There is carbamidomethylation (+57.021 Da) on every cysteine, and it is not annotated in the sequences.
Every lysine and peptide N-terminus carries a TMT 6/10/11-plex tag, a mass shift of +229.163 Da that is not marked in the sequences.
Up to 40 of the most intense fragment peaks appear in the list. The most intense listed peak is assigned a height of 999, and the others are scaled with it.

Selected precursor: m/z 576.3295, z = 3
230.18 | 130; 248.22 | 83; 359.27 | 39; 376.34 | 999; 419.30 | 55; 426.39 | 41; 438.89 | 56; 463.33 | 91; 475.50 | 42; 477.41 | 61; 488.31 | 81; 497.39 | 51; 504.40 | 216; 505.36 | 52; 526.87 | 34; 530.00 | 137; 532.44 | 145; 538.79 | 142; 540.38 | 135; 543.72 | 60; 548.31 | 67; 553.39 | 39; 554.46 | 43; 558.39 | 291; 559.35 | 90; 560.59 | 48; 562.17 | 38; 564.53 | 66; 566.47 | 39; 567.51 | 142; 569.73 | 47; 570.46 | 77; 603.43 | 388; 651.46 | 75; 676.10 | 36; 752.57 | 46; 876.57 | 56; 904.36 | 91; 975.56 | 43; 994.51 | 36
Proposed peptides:
* DFDVAVVTFQK (near certain)
Mods: only the fixed ones | Chemical formula: C75[13C]8H129N15[15N]2O22 | Calculated monoisotopic mass: 1725.9707 Da | Source protein: Protein mono-ADP-ribosyltransferase PARP14 (PARP14, Q460N5) | Location: 187-197 | Protein's organism: Homo sapiens | Neutral mass: 1725.967 Da | Residues the ladder does not order: D1-V6
Assignments: 359.27 = y1-NH3, 376.34 = y1, 426.39 = y5^2, 438.89 = b6^2, 488.31 = b7^2, 504.40 = y2, 505.36 = y2 M+1, 530.00 = b8-H2O^2, 538.79 = b8^2, 570.46 = prec-H2O^3, 603.43 = b9-H2O^2, 651.46 = y3, 752.57 = y4, 876.57 = b6, 975.56 = b7

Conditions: Sampled organism(s): Homo sapiens. For digestion, trypsin was used. Spectra from Orbitrap Fusion Lumos, fragmentation method CID. Fragment masses are of low resolution, good to about 0.5 m/z.